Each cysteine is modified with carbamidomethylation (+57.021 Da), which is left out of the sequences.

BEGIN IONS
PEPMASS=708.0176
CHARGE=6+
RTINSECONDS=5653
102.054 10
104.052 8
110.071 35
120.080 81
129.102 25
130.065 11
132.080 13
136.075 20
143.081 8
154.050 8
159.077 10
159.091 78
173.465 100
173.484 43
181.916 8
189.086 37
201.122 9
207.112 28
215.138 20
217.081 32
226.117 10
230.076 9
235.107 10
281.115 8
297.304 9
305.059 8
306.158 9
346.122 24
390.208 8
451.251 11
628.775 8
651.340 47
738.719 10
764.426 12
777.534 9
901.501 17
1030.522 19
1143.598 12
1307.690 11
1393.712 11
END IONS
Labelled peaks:
651.340	y5
764.426	y6
901.501	y7
451.251	y7^2+
1030.522	y8
1143.598	y9
1393.712	y11
217.081	b2
346.122	b3
189.086	a2
159.077	int. TG
201.122	int. LS
207.112	int. FS-CO
215.138	int. IT
230.076	int. DN
235.107	int. FS
102.054	immonium E
110.071	immonium H
120.080	immonium F
136.075	immonium Y
159.091	immonium W
Best hit: SEEITTGSAWFSFLESHNKLDKDNLSYIEHIFEISR
Reliability: about even, 60%
Competing matches: -
Measured neutral mass: 4242.062 Da

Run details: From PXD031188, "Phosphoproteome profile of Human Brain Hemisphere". In terms of species, the sample is from Homo sapiens. Recorded for this sample: material: brain, frontal cortex; hemisphere: left; extract: TiO2 phosphopeptide enrichment. The proteins underwent trypsin digestion. Instrument and fragmentation method: Orbitrap Fusion, HCD.